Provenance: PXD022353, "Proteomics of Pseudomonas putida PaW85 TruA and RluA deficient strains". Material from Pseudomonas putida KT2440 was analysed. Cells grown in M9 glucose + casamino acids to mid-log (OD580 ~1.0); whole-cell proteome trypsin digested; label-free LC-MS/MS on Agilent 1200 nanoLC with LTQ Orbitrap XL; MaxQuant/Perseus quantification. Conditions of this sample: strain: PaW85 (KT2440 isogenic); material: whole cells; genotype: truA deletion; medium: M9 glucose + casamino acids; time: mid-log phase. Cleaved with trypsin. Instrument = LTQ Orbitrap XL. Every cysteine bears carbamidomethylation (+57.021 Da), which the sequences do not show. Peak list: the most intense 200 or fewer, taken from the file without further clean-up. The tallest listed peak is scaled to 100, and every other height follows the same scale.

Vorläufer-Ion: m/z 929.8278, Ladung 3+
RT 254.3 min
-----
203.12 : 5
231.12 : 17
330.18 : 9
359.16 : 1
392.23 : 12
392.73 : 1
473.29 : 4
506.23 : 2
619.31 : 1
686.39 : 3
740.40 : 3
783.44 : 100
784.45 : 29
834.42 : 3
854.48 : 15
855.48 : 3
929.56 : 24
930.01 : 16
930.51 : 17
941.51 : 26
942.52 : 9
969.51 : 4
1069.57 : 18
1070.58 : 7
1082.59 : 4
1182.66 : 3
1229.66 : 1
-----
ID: VMVIDSIQTIFTEQLQSAPGGVAQVR (high, 90%)
PTMs: none
Theoretical neutral mass: 2786.4637 Da
Mass error: -0.8 ppm
Matched intensity: 82%
Bonds covered: 9 of 25
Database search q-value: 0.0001
Source protein: DNA repair protein RadA (radA, Q88E24)
Precursor neutral mass: 2786.462 Da
Peak labels: [(203.12, "a2"), (231.12, "b2"), (330.18, "b3"), (359.16, "internal TEQ"), (392.23, "y8++"), (392.73, "y8++ isotope"), (473.29, "y4"), (506.23, "internal FTEQ"), (686.39, "y7"), (740.40, "b7-H2O"), (783.44, "y8"), (784.45, "y8 isotope"), (854.48, "y9"), (855.48, "y9 isotope"), (941.51, "y10"), (942.52, "y10 isotope"), (969.51, "b9-H2O"), (1069.57, "y11"), (1070.58, "y11 isotope"), (1082.59, "b10-H2O"), (1182.66, "y12"), (1229.66, "y23++")]